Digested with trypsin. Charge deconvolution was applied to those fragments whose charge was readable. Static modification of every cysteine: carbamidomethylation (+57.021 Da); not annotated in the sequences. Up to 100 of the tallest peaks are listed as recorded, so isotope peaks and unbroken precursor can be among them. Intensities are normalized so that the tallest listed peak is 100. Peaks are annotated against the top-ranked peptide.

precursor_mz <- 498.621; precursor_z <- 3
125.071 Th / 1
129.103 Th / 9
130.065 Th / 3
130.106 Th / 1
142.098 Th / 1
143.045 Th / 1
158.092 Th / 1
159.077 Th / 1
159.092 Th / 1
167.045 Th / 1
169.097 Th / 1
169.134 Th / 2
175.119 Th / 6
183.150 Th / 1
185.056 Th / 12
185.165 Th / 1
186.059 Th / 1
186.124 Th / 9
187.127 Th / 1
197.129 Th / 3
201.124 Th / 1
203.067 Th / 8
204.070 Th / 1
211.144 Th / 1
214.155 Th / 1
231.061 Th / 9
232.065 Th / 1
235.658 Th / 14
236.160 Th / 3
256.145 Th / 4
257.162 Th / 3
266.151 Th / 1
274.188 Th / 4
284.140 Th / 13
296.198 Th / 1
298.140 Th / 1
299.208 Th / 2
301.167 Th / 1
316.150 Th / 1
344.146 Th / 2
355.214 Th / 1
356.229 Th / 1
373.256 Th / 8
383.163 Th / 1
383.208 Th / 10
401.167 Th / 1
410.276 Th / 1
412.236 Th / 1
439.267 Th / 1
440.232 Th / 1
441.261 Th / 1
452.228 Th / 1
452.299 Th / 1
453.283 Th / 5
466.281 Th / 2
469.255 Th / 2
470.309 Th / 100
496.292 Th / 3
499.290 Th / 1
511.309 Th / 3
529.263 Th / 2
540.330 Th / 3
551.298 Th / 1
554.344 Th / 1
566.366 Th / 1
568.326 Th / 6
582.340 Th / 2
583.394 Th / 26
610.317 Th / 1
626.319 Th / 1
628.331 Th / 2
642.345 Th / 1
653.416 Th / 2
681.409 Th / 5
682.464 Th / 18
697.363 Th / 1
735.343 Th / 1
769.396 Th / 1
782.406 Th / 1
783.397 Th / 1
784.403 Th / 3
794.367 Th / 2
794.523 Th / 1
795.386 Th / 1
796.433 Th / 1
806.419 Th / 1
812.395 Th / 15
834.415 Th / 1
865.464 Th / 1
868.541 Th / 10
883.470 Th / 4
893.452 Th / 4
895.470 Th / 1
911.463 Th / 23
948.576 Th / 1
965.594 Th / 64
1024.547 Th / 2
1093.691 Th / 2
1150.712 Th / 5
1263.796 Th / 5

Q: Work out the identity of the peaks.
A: y1 (175.12), y2 (274.19), y3 (373.26), y4 (470.31), y4(2+) (235.66), y5 (583.39), y6 (682.46), y7 (868.54), y8 (965.59), y9 (1093.69), y10 (1150.71), y11 (1263.80), b2 (231.06), b3 (344.15), b4 (401.17), b5 (529.26), b6 (626.32), b7 (812.40), b8 (911.46), b9 (1024.55), y1-17 (158.09), y2-17 (257.16), y3-17 (356.23), y4-18 (452.30), y4-17 (453.28), y5-17 (566.37), y8-17 (948.58), b8-18 (893.45), a2 (203.07), a3 (316.15), a7 (784.40), a8 (883.47), int PV-28 (169.13), int LP-28 (183.15), int GK (186.12), int PV (197.13), int LP (211.14), int PW-28 (256.15), int PW (284.14), int PVV (296.20), int IGK (299.21), int PWV (383.21), int KPW (412.24), int GKPW (469.26), int PWVL (496.29), immonium W (159.09), int GK M+1 (187.13), a2 M+1 (204.07), b2 M+1 (232.07), y4(2+) M+1 (236.16)

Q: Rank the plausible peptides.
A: {"DDIGKPWVLPVVR": "firm, 99%"}